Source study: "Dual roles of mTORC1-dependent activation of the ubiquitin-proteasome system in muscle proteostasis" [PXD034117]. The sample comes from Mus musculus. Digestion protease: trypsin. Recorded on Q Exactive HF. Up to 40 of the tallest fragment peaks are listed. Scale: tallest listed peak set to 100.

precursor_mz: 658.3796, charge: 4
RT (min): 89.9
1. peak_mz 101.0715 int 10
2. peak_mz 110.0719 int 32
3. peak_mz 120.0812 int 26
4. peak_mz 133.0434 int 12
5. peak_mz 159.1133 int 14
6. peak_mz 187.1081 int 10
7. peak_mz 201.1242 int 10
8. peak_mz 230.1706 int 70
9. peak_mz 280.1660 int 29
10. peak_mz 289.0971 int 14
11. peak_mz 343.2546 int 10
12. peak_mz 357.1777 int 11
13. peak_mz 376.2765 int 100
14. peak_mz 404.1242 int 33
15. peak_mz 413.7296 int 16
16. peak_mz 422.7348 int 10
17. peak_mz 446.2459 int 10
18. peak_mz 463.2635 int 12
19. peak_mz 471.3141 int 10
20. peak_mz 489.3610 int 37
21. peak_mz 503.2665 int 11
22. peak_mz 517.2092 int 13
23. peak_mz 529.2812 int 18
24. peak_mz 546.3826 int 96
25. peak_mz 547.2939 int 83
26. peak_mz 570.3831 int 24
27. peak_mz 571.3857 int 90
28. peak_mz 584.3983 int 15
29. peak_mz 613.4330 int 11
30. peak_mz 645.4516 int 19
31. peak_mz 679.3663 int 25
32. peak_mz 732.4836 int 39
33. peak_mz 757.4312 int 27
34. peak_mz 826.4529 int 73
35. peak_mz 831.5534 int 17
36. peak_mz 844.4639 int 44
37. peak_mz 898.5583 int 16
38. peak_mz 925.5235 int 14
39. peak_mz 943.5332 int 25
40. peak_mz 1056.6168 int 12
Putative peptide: (tmt)-DTTPLSVLC(cam)GADIQVVSVGIK(tmt) (firm, 99%)
Chemical formula: C110[13C]8H202N26[15N]2O36S
Calculated mass: 2629.4766 Da
Cleavages seen: 12 of 20
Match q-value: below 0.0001
Source protein: Collagen alpha-1(VI) chain (Col6a1, Q04857)
Location: 736-756
Organism: Mus musculus
Annotated peaks:
ion	m/z
y1	376.2765
y2	489.3610
y3	546.3826
y4	645.4516
y5	732.4836
y6	831.5534
b2	446.2459
b3	547.2939
b5	757.4312
b6	844.4639
b7	943.5332
b8	1056.6168
b3-H2O	529.2812
b6-H2O	826.4529
b7-H2O	925.5235
SV-CO internal	159.1133
SV internal	187.1081
LS internal	201.1242
C(cam)GA internal	289.0971
DIQ internal	357.1777
C(cam)GAD internal	404.1242
Q immonium	101.0715
C(cam) immonium	133.0434
whole tag	230.1706